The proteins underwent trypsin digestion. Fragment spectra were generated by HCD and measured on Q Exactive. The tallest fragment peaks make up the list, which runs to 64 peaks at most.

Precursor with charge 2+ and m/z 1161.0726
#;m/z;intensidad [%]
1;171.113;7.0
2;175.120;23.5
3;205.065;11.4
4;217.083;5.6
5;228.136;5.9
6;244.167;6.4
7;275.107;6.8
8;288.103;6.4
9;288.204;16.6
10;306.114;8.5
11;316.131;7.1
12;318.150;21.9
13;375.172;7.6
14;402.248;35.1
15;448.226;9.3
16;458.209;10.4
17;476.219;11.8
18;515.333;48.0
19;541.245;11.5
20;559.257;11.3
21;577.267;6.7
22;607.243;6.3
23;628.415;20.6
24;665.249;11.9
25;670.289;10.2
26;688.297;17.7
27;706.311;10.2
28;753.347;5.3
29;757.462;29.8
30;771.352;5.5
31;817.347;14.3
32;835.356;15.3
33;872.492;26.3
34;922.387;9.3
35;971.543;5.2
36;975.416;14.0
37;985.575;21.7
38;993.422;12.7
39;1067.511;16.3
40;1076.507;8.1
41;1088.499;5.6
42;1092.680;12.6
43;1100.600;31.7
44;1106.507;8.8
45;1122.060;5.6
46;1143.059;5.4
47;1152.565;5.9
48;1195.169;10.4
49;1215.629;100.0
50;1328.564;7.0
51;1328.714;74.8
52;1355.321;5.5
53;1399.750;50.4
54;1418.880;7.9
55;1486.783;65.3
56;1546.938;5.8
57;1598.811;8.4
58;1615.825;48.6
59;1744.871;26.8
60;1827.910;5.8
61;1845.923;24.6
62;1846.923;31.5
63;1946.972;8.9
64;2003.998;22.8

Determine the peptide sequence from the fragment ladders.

For precursor m/z 1161.0726 and charge 2+: neutral mass 2320.131 Da.

The y series is read from the C-terminus and starts from water plus a proton (19.018):
y1 175.120: +156.102 = R
y2 288.204: +113.084 = L/I
y3 402.248: +114.044 = N
y4 515.333: +113.085 = L/I
y5 628.415: +113.082 = L/I
y6 757.462: +129.047 = E
y7 872.492: +115.030 = D
y8 985.575: +113.083 = L/I
y9 1100.600: +115.025 = D
y10 1215.629: +115.029 = D
y11 1328.714: +113.085 = L/I
y12 1399.750: +71.036 = A
y13 1486.783: +87.033 = S
y14 1615.825: +129.042 = E
y15 1744.871: +129.046 = E
y16 1845.923: +101.052 = T
y17 1946.972: +101.049 = T
y18 2003.998: +57.026 = G
From the end of the y ladder to the whole peptide (MH+): 317.14 = residues not identified by this step

b series, N-terminal residue first, counted from a proton (1.007):
b2 171.113: +170.106 = a gap, perhaps A + V, or G + L/I
b3 318.150: +147.037 = M(+15.99)
b4 375.172: +57.022 = G
b5 476.219: +101.047 = T
b6 577.267: +101.048 = T
b7 706.311: +129.044 = E
b8 835.356: +129.045 = E
b9 922.387: +87.031 = S
b10 993.422: +71.035 = A
b11 1106.507: +113.085 = L/I

These singly charged ions give only part of the sequence: {170.106}M[+15.9949]GTTEESALDDLDELLNLR. Leu and Ile weigh the same, so both are written L.

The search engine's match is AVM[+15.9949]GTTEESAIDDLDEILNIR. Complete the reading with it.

Gap 170.106 -> AV (170.106)
Total: 2320.110 Da calculated, 2320.131 Da from the precursor.

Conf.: 0.99
Fragment matches:
ion	m/z
y1	175.120
y2	288.204
y3	402.248
y4	515.333
y5	628.415
y6	757.462
y7	872.492
y8	985.575
y9	1100.600
y10	1215.629
y11	1328.714
y12	1399.750
y13	1486.783
y14	1615.825
y15	1744.871
y16	1845.923
y17	1946.972
y18	2003.998
b2	171.113
b3	318.150
b4	375.172
b5	476.219
b6	577.267
b7	706.311
b8	835.356
b9	922.387
b10	993.422
b11	1106.507
y14-NH3	1598.811
y16-H2O	1827.910
y19-NH3++	1067.511
b5-H2O	458.209
b6-H2O	559.257
b7-H2O	688.297
b8-CH4SO	771.352
b8-H2O	817.347
b10-H2O	975.416
b11-H2O	1088.499
a5	448.226
prec-NH3++	1152.565
internal M[+15.9949]G	205.065
internal ES	217.083
internal LN	228.136
internal M[+15.9949]GT-H2O	288.103
internal M[+15.9949]GT	306.114
y16 iso1	1846.923